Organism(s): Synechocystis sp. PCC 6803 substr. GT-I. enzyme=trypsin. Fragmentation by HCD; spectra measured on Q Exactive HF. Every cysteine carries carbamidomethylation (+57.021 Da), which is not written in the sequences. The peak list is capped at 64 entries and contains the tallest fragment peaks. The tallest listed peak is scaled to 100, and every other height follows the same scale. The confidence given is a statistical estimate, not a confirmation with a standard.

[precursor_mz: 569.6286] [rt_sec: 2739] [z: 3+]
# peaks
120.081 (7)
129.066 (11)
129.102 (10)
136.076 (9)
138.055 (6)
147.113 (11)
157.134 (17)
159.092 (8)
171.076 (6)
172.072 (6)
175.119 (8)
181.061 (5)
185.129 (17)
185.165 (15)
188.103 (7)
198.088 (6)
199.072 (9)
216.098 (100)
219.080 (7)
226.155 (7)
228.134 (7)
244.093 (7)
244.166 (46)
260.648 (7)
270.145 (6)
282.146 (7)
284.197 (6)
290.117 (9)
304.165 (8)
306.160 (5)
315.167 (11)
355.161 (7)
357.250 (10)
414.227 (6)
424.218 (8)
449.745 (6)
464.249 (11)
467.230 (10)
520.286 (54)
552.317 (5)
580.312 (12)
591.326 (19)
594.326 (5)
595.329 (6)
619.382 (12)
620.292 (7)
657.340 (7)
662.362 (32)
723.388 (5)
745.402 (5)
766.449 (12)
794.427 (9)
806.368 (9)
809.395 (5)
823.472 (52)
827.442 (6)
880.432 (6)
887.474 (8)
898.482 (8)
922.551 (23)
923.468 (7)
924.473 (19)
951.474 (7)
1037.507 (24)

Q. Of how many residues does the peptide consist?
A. Number of residues: 16.

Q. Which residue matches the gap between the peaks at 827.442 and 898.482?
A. The gap amounts to 71.040; the matching residue is alanine (A) at residue mass 71.037.

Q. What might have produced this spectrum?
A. ALVQNMVAAM[Oxidation]AAPTFR (0.99)

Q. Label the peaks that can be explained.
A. 120.081 imm F, 157.134 a2, 175.119 y1, 185.129 b2, 260.648 y4 2+, 270.145 int(APT), 284.197 b3, 290.117 int(AAM[Oxidation]), 467.230 y9-H2O 2+, 520.286 y4, 591.326 y5, 657.340 b6, 662.362 y6, 745.402 y7-CH4SO, 809.395 y7, 827.442 b8, 880.432 y8, 887.474 y9-CH4SO, 898.482 b9, 951.474 y9

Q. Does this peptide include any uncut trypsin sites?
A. Missed cleavages: none.